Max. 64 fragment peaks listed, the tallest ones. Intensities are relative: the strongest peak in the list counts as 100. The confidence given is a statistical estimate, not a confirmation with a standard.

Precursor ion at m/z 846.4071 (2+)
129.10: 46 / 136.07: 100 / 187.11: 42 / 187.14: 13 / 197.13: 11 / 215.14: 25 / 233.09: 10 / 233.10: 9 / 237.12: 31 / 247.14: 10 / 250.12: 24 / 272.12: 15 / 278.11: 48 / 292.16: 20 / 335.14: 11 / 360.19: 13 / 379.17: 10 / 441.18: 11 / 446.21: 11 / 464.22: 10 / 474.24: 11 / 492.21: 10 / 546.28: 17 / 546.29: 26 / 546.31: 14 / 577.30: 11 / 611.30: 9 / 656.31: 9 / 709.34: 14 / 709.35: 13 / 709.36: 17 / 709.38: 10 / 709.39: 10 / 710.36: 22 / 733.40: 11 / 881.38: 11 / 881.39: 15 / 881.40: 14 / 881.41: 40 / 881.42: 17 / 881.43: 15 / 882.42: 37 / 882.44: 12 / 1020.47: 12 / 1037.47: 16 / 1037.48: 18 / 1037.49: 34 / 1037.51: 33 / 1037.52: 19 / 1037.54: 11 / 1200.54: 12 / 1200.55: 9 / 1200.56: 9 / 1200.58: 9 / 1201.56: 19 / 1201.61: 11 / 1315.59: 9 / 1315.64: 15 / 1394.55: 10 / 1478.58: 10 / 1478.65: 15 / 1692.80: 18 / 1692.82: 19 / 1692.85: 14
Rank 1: LTYNYGVGDYKLGND, 90%
Elemental formula: C76H110N18O26; Bonds covered: 6 of 14; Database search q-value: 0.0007; From protein: Glyoxalase domain-containing protein 4 (GLOD4, Q9HC38)
Interpreted peaks: 136.07 is immonium Y, 187.14 is a2, 197.13 is b2-H2O, 215.14 is b2, 272.12 is internal-VGD, 360.19 is b3-H2O, 379.17 is internal-TYN, 441.18 is internal-YNY, 474.24 is b4-H2O, 546.29 is y5, 709.35 is y6, 881.40 is y8, 1020.47 is y10-NH3, 1037.49 is y10, 1200.55 is y11

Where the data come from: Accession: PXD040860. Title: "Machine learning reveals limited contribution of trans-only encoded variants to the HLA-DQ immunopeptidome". The sample analysed here came from Homo sapiens. Conditions of this sample: run type: fraction series; strain: IHW09063; material: HLA-homozygous B lymphoblastoid cells; medium: RPMI with 15% fetal bovine serum and sodium pyruvate; extract: HLA-DQ-bound peptides (SPVL3 antibody affinity eluate); fraction: RP-HPLC fraction 21. These are peptides measured without any protease digest. Instrument of acquisition: TripleTOF 5600.